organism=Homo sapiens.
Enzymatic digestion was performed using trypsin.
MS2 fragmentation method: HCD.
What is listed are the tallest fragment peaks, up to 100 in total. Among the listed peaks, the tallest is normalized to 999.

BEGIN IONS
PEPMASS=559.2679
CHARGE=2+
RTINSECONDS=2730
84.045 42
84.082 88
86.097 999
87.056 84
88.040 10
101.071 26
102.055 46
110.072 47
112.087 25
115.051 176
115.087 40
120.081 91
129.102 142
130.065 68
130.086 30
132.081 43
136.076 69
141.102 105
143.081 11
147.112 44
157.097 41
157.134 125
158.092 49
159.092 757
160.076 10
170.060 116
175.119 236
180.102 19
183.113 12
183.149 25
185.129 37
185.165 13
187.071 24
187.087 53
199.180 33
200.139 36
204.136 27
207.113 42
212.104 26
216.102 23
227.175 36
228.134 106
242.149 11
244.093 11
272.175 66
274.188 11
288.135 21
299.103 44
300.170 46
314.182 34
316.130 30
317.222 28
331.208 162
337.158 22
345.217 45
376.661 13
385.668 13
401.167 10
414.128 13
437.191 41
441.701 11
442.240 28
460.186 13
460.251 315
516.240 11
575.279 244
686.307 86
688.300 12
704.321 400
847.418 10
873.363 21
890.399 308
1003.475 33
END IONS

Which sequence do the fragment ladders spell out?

Precursor at m/z 559.2679 and 2+, hence neutral mass 1116.521 Da.

With water plus a proton (19.018) as the starting point, the y ladder from the C-terminus reads:
y1 175.119: +156.101 = R
y2 274.188: +99.069 = V
y3 331.208: +57.020 = G
y4 460.251: +129.043 = E
y5 575.279: +115.028 = D
y6 704.321: +129.042 = E
y7 890.399: +186.078 = W
y8 1003.475: +113.076 = L/I
Final y -> MH+: 114.05 = perhaps N, or G + G

The b ladder begins at 1.007 (a proton) and is read from the N-terminus:
b ion 115.051: +114.044 = perhaps N, or G + G
b ion 228.134: +113.083 = L/I

These steps get as far as <114.044>LWEDEGVR, leaving the gaps open. L is written for L/I.

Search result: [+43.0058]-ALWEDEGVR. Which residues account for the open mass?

114.044 = [+43.0058]-A (calculated 114.043)
The whole peptide comes to 1116.520 Da, against 1116.521 measured.

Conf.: near certain
Fragment ions:
86.097 imm. L/I
159.092 imm. W
704.321 y6
460.251 y4
890.399 y7
575.279 y5
175.119 y1
115.051 b1
331.208 y3
129.102 int. GV-CO
228.134 b2
686.307 y6-H2O
87.056 a1
272.175 int. LW-CO
158.092 y1-NH3
300.170 int. LW
102.055 imm. E
84.045 imm. E-H2O
157.097 int. GV
437.191 y7-NH3²⁺
200.139 a2
314.182 y3-NH3
1003.475 y8
316.130 int. WE
442.240 y4-H2O
112.087 imm. R-NH3
187.071 int. EG
288.135 int. WE-CO
274.188 y2
88.040 imm. D
401.167 int. DEGV